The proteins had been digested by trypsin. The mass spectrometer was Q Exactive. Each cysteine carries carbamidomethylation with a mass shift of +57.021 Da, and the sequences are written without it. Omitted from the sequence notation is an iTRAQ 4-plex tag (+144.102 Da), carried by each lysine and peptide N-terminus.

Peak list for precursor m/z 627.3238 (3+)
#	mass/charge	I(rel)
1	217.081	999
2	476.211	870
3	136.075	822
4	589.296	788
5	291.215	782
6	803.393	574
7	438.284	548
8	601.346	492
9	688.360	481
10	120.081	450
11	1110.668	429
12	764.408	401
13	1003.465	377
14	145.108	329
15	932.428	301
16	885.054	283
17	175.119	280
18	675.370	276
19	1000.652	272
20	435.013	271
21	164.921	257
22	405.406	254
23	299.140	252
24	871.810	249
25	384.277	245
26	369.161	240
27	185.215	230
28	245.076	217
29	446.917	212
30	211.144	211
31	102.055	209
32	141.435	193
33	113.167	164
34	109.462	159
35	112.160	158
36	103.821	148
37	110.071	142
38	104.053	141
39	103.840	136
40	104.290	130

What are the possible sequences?
- DTDIVDEAIYYFK 0.99

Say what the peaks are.
TD internal: 217.081
b3: 476.211
immonium Y: 136.075
b4: 589.296
y1: 291.215
b6: 803.393
y2: 438.284
y3: 601.346
b5: 688.360
immonium F: 120.081
y4: 764.408
b8: 1003.465
whole tag: 145.108
b7: 932.428
DE internal: 245.076
immonium E: 102.055

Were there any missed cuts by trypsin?
Zero missed sites.

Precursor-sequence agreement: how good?
From the calculated m/z, 627.3238, an error of 0.0 ppm follows.

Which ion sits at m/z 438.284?
At m/z 438.284 the ion is y2, which denotes the last 2 residues (FK), charge 1+.

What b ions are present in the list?
b3, b4, b5, b6, b7 and b8.